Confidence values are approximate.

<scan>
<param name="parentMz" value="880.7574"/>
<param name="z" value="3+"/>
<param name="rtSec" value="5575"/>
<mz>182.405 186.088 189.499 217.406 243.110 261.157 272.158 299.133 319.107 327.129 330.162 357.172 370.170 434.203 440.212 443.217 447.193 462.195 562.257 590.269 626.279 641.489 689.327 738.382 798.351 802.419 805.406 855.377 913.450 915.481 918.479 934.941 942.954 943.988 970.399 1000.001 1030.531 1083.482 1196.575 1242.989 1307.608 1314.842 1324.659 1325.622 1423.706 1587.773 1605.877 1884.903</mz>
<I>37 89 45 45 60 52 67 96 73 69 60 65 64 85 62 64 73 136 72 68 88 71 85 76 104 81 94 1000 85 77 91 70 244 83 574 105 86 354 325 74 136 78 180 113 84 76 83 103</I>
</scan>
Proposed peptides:
1. ANGETGIIPSNYVQLIDGPEEMHR (prob. 0.90)
Calculated mass: 2639.2650 Da
Error: -5.5 ppm
Bond coverage: 10 of 23
Protein's organism: Saccharomyces cerevisiae
Precursor neutral mass: 2639.250 Da
Order not fixed by the main ion series: A1-N2, E4-I8, P9-Y12, V13-Q14, P19-E21, M22-R24
Assigned peaks:
m/z 443.217: y3+
m/z 798.351: y6+
m/z 855.377: y7+
m/z 970.399: y8+
m/z 1083.482: y9+
m/z 1196.575: y10+
m/z 1423.706: y12+
m/z 1884.903: y16+
m/z 942.954: y16++
m/z 186.088: b2+
m/z 243.110: b3+
m/z 590.269: y10-NH3++
m/z 1307.608: y11-NH3+
m/z 626.279: b7-NH3+
m/z 738.382: b8-H2O+
m/z 299.133: int PSN
m/z 462.195: int PSNY
m/z 689.327: int PSNYVQ

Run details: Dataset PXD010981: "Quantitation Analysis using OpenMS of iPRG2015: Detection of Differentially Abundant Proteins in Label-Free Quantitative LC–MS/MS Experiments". The specimen is from Saccharomyces cerevisiae. Sample conditions: strain: S288c (ATCC 204508); material: tryptic digest of whole cells with spiked-in protein digests; spike-in mixture: sample 1. The protease used was trypsin. Fragmentation by HCD; spectra measured on Q Exactive.